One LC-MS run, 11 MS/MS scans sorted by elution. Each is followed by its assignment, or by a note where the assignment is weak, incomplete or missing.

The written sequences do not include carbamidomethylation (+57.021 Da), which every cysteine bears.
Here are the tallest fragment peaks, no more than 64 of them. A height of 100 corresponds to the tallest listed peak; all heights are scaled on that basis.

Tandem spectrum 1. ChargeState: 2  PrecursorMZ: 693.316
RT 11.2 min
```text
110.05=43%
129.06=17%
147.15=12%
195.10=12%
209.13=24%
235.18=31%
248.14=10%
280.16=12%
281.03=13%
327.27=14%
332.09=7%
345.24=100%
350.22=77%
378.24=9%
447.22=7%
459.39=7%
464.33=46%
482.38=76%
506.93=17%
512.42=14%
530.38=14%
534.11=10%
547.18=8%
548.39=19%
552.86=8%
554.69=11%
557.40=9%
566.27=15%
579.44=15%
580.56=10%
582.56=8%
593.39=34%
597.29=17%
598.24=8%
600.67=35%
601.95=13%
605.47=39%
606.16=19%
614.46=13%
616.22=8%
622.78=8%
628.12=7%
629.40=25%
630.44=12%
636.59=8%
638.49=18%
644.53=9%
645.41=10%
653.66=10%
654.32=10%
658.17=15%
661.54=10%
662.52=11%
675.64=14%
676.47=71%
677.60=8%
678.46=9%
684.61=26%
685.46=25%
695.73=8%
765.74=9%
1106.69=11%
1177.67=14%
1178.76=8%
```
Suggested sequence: AHAAAN[Deamidated]TSTCPQR (30%); alternatively AHAAANTSTCPQ[Deamidated]R (20%); alternatively none of these (50%)
Peak annotations, assuming the first: y5 at 661.54; y10 at 1106.69; y11 at 1177.67; b2 at 209.13; b3 at 280.16; prec-H2O(2+) at 684.61; immonium H at 110.05; y11 M+1 at 1178.76

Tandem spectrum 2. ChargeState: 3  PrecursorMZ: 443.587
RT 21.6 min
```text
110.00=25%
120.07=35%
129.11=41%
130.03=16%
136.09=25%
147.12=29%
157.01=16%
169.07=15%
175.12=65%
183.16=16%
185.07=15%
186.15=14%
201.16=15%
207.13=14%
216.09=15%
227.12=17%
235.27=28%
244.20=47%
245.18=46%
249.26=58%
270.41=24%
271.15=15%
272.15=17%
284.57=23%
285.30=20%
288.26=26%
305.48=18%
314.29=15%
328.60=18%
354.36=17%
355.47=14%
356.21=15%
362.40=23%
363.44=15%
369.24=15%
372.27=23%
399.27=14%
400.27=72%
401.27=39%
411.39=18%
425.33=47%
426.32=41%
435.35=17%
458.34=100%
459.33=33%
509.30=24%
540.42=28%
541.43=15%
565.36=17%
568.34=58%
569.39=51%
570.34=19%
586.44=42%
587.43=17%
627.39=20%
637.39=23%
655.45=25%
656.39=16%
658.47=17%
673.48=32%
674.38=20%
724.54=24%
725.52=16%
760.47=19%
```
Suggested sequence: SRGVPASSQGILR with an M+1 precursor (99%)
PTMs: none
Intensity explained: 37%
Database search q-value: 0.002
Peak annotations: y1 at 175.12; y2 at 288.26; y4 at 458.34; y5 at 586.44; y6 at 673.48; y7 at 760.47; b2 at 244.20; b4 at 400.27; b5(2+) at 249.26; b6 at 568.34; b2-NH3 at 227.12; b7-H2O at 637.39; b7 or y6-H2O at 655.45; y4 M+1 at 459.33; y5 M+1 at 587.43

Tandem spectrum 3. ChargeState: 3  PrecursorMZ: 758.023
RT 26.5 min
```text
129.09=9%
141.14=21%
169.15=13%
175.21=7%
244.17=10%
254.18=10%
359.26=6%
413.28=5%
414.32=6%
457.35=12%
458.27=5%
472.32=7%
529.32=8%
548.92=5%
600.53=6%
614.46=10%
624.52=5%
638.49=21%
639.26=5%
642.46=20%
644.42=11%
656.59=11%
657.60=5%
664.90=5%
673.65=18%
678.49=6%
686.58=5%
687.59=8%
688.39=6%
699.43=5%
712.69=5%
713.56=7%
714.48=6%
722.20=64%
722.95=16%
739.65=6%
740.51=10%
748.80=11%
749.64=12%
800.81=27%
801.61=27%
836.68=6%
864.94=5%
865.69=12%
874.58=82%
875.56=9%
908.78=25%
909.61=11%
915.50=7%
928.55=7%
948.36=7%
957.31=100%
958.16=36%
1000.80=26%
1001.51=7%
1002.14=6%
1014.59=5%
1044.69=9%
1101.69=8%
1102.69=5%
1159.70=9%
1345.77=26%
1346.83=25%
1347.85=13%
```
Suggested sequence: ASLSPSGAPEASEREDESAQPR with an M+1 precursor (85%); alternatively none of these (15%)
PTMs: none
Intensity explained: 29%
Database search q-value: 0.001
Peak annotations: y1 at 175.21; y14(2+) at 800.81; y15(2+) at 836.68; y16(2+) at 864.94; y17(2+) at 908.78; y18(2+) at 957.31; y18(3+) at 638.49; b4 at 359.26; b2-H2O at 141.14; a3 at 244.17; b3-H2O or y2-H2O at 254.18; y19(2+) or b20(2+) at 1000.80

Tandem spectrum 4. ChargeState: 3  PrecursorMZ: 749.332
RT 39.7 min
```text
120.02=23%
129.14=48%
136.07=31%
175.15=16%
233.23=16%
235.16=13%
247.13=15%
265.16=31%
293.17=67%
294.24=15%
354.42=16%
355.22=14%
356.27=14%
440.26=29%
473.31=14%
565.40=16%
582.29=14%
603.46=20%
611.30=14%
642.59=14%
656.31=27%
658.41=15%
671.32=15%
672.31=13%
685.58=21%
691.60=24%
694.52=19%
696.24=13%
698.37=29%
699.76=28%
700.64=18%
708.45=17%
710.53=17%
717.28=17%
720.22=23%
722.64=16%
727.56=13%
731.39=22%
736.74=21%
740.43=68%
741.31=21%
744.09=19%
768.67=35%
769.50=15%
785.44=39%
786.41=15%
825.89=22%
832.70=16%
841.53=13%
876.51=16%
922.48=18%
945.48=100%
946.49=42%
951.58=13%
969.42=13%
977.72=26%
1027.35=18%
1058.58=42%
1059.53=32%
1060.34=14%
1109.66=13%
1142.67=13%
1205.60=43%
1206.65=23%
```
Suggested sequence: KYAMTDPQHGM[Oxidation]QFEEFNR with an M+1 precursor (98%)
PTMs: oxidation on M11
Intensity explained: 17%
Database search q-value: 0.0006
Peak annotations: y1 at 175.15; y6 at 841.53; y7 at 969.42; y11(2+) at 720.22; y12(2+) at 768.67; y13(2+) at 825.89; y14(2+) at 876.51; y16(2+) at 977.72; y4 or b10(2+) at 565.40; y5 or b12-NH3(2+) at 694.52; immonium F at 120.02; immonium Y at 136.07

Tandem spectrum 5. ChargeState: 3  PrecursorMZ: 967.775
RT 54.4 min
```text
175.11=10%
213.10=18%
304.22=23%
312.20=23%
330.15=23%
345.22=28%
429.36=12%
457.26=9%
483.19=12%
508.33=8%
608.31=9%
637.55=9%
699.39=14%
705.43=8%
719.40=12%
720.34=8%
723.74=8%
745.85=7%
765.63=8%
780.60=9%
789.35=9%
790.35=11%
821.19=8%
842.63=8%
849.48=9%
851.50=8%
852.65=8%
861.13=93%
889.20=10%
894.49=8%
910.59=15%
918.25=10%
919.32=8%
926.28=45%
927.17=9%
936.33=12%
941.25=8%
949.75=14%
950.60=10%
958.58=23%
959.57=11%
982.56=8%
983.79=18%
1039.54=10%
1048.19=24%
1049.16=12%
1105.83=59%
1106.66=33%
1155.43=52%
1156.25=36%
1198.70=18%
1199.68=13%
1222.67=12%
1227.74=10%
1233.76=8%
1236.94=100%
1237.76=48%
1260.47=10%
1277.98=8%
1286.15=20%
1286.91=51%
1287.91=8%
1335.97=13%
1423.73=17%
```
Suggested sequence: ETVVYVDEDGSQTRVPSQPCAYDER with an M+1 precursor (75%); alternatively ETVVYVDEDGSQTRVPSQ[Deamidated]PCAYDER (15%); alternatively ETVVYVDEDGSQ[Deamidated]TRVPSQPCAYDER (5%)
Peak annotations, assuming the first: y1 at 175.11; y2 at 304.22; y7 at 910.59; y10 at 1222.67; y16(2+) at 926.28; y17(2+) at 983.79; y18(2+) at 1048.19; y18(3+) at 699.39; y19(2+) at 1105.83; y20(2+) at 1155.43; y21(2+) at 1236.94; y22(2+) at 1286.15; y23(2+) at 1335.97; b3 at 330.15; b4 at 429.36; b13 at 1423.73; y21-H2O(2+) at 1227.74; b2-H2O at 213.10; b3-H2O at 312.20; b14(2+) or y13(2+) at 790.35

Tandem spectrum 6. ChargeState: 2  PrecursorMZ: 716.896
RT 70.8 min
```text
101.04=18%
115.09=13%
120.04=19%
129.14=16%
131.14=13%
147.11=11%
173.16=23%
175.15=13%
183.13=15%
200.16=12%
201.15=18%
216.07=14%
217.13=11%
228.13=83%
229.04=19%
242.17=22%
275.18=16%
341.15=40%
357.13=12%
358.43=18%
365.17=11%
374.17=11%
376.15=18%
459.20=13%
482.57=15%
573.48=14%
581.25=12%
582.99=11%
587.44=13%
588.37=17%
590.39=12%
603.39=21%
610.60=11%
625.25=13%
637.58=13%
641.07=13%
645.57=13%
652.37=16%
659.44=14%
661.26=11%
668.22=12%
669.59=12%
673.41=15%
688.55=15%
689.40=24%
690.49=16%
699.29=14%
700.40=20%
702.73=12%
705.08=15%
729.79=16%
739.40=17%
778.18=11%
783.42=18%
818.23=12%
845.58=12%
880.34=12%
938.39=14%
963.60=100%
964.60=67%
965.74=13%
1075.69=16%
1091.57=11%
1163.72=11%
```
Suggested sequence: LNLQPYDTLVAGK with an M+1 precursor (98%)
PTMs: none
Intensity explained: 33%
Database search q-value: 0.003
Peak annotations: y1 at 147.11; y3 at 275.18; y4 at 374.17; y6 at 588.37; y9 at 963.60; y10 at 1091.57; b2 at 228.13; b3 at 341.15; y1-H2O at 129.14; a2 at 200.16; y9 M+1 at 964.60

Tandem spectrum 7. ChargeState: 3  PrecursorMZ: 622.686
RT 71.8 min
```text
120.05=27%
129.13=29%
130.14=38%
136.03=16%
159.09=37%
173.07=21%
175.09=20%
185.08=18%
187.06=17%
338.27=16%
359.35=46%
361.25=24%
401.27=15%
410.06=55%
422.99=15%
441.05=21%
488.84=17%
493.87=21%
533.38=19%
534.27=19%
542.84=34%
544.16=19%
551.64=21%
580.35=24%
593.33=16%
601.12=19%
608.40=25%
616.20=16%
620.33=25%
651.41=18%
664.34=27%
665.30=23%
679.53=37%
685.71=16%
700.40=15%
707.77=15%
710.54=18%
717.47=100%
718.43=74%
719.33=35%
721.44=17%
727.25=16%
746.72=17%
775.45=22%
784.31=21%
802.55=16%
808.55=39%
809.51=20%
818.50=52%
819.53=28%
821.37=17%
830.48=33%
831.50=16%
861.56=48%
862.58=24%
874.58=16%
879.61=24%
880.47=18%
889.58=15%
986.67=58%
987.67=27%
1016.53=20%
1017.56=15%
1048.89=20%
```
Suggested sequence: RVGLPGVEAPAPQLTFGR with an M+1 precursor (99%)
PTMs: none
Intensity explained: 37%
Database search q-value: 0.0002
Peak annotations: y1 at 175.09; y5 at 593.33; y6 at 721.44; y7 at 818.50; y7(2+) at 410.06; y8 at 889.58; y9 at 986.67; y9(2+) at 493.87; b6 at 580.35; b7 at 679.53; b8 at 808.55; b9 at 879.61; b10(2+) at 488.84; b9-H2O at 861.56; y3-H2O or y6(2+) at 361.25; immonium F at 120.05; b8 M+1 at 809.51; y7 M+1 at 819.53; b9-H2O M+1 at 862.58; b9 M+1 at 880.47; y9 M+1 at 987.67

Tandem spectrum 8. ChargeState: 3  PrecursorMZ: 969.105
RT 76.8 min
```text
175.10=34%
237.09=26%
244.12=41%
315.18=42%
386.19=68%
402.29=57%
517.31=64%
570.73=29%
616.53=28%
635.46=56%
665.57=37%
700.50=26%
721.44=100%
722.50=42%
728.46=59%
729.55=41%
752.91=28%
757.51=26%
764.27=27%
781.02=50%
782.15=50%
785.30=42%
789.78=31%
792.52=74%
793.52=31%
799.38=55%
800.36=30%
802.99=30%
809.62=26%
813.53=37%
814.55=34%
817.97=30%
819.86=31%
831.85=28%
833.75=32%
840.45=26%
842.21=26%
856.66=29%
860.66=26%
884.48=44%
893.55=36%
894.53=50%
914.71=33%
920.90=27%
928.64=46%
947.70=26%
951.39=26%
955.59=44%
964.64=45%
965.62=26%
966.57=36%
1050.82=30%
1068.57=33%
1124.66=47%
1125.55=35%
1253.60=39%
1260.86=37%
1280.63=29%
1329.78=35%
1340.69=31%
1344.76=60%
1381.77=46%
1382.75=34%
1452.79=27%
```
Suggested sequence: GDAAAPGASDAQGEAALAGAECATAGFN[Deamidated]GGLR (98%)
PTMs: deamidation on N28
Intensity explained: 44%
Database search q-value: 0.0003
Peak annotations: y1 at 175.10; y4 at 402.29; y5 at 517.31; y7 at 721.44; y8 at 792.52; y9 at 893.55; y10 at 964.64; y11 at 1124.66; y12 at 1253.60; y14 at 1381.77; y15 at 1452.79; y20(2+) at 947.70; y27(2+) at 1260.86; b3 at 244.12; b4 at 315.18; b5 at 386.19; b10 at 813.53; b11 at 884.48; b16 at 1340.69; b20-H2O(2+) at 817.97; y7 M+1 at 722.50; y8 M+1 at 793.52; y10 M+1 at 965.62; y11 M+1 at 1125.55; y14 M+1 at 1382.75

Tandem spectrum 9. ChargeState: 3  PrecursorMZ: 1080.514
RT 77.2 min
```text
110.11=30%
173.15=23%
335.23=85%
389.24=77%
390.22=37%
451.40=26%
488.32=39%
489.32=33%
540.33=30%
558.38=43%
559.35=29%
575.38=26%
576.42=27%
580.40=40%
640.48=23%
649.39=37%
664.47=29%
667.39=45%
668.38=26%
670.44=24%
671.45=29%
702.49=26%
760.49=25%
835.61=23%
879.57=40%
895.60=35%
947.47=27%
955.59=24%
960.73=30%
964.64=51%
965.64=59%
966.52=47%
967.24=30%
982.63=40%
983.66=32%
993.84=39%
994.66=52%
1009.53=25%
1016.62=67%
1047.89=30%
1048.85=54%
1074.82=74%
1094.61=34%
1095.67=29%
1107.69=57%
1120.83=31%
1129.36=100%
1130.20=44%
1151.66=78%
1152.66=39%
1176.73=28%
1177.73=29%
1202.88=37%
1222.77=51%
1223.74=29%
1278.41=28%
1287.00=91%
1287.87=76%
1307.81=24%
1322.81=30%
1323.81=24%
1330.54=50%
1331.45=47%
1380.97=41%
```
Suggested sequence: LVEHTSPAFPSSPVN[Deamidated]GVCHAGPFWTLDCR (55%); alternatively LVEHTSPAFPSSPVNGVCHAGPFWTLDCR with an M+1 precursor (35%)
Peak annotations, assuming the first: y2 at 335.23; y5 at 664.47; y8 at 1094.61; y9 at 1151.66; y9(2+) at 576.42; y10 at 1222.77; y12(2+) at 760.49; y23(2+) at 1287.00; y26(3+) at 967.24; b5 at 580.40; b6 at 667.39; b8 at 835.61; b9 at 982.63; b10(2+) at 540.33; b19(2+) at 1009.53; y23-H2O(2+) at 1278.41; b6-H2O at 649.39; a4 at 451.40; y24(2+) or b25-H2O(2+) at 1330.54; prec-H2O(3+) at 1074.82; immonium H at 110.11; b9 M+1 at 983.66; y8 M+1 at 1095.67; y9 M+1 at 1152.66; y10 M+1 at 1223.74

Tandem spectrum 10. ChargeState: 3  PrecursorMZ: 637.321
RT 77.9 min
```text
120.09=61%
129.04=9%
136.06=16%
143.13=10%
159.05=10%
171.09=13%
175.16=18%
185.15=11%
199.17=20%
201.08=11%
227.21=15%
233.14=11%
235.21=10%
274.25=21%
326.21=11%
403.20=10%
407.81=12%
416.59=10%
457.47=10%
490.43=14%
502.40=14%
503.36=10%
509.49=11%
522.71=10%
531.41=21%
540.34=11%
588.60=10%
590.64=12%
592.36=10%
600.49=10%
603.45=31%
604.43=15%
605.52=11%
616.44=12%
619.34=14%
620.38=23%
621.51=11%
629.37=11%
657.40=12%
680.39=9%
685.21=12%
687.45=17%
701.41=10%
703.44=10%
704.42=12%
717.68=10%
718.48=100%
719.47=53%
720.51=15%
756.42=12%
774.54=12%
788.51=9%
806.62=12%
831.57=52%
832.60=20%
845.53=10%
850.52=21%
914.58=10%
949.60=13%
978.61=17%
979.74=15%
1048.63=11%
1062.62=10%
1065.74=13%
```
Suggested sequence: ASETGSGLAASFLN[Deamidated]TVEVR (95%)
PTMs: deamidation on N14
Intensity explained: 46%
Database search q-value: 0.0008
Peak annotations: y1 at 175.16; y2 at 274.25; y3 at 403.20; y4 at 502.40; y5 at 603.45; y6 at 718.48; y7 at 831.57; y8 at 978.61; y9 at 1065.74; b8 at 703.44; b9 at 774.54; b10 at 845.53; b12(2+) at 540.34; y6-NH3 at 701.41; y9-NH3 at 1048.63; b9-H2O at 756.42; immonium F at 120.09; y6 M+1 at 719.47; y7 M+1 at 832.60

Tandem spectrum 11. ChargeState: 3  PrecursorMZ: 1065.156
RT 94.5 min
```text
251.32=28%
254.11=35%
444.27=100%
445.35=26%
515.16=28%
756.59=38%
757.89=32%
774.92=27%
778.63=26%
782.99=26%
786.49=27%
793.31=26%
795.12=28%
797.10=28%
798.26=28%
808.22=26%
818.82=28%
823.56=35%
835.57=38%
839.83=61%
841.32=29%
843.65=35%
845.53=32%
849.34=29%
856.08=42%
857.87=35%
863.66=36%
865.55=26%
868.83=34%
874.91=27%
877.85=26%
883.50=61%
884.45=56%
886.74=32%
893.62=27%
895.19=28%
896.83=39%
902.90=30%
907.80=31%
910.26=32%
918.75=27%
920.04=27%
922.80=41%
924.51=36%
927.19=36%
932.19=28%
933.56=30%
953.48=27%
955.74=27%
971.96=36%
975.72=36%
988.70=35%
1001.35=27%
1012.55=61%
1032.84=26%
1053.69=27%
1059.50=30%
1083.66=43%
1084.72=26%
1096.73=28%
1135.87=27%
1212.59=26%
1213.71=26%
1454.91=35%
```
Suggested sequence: NEEAEAQAAGSIFSFWGGGAEAEPAEAAPAEK with an M+1 precursor (85%); alternatively none of these (15%)
PTMs: none
Intensity explained: 21%
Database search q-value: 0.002
Peak annotations: y8 at 786.49; y9 at 883.50; y10 at 1012.55; y11 at 1083.66; y12 at 1212.59; b18(2+) at 927.19; b19(2+) at 955.74; y9-H2O at 865.55; b10-H2O at 953.48; b4 or y4 at 444.27; y11 M+1 at 1084.72

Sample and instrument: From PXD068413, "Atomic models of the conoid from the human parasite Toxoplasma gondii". Sample origin: Toxoplasma gondii. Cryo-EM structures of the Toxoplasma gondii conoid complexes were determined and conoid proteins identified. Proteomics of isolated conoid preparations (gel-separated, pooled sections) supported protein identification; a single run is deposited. The digestion used trypsin. Analysis was carried out on Orbitrap Eclipse. Low-resolution MS/MS; allow 0.5 m/z on fragment masses.